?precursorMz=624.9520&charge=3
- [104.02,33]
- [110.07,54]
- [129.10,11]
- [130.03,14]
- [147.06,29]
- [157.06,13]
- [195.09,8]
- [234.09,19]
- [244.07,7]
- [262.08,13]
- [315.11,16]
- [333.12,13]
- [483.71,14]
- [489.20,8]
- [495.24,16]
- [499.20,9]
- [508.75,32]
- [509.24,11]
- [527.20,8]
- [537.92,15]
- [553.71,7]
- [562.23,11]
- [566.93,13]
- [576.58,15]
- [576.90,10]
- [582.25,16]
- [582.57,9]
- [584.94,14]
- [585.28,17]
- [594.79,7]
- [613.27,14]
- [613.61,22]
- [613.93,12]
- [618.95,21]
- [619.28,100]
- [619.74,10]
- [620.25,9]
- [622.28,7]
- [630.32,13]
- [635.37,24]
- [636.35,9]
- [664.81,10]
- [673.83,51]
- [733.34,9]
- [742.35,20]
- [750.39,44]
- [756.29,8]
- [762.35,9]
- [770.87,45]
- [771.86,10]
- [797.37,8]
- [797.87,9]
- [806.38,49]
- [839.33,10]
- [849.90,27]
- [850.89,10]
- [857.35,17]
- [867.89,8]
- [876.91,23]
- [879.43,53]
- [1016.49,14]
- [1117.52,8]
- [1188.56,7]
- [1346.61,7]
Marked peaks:
635.37 → y5
750.39 → y6 +D
879.43 → y7 +E
1016.49 → y8 +H
508.75 → y8 2+
1117.52 → y9 +T
1188.56 → y10 +A
594.79 → y10 2+
630.32 → y11 2+ +A
673.83 → y12 2+ +S
742.35 → y13 2+ +H
770.87 → y14 2+ +G
806.38 → y15 2+ +A
537.92 → y15 3+
849.90 → y16 2+ +S
262.08 → b2 +C(pam)S
333.12 → b3 +A
527.20 → b5 +GH
857.35 → b9
562.23 → b11 2+ +HE
619.74 → b12 2+ +D
129.10 → y1-H2O
664.81 → y12-H2O 2+
733.34 → y13-H2O 2+
762.35 → y14-NH3 2+
797.37 → y15-H2O 2+
797.87 → y15-NH3 2+
244.07 → b2-H2O
315.11 → b3-H2O
147.06 → a1
234.09 → a2
499.20 → a5
618.95 → precursor-H2O 3+
619.28 → precursor-NH3 3+
195.09 → internal-GH
110.07 → H immonium
Best match: C(pam)SAGHSAATHEDFNRAK - good, 90%
Formula: C76H117N27O27S | Calculated monoisotopic mass: 1871.8333 Da | Mass error: +0.5 ppm | Backbone bonds with an ion: 12 of 16 | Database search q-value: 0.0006 | Stretches of unproven order: F13-K17

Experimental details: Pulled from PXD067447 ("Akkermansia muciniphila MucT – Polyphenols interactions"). Source organism: Akkermansia muciniphila ATCC BAA-835. Sample conditions: strain: MucT (ATCC BAA-835); material: cells; medium: basal medium; treatment: vehicle control; time: 21 h. The digestion used trypsin. Which instrument and fragmentation? Orbitrap Exploris 480 and HCD.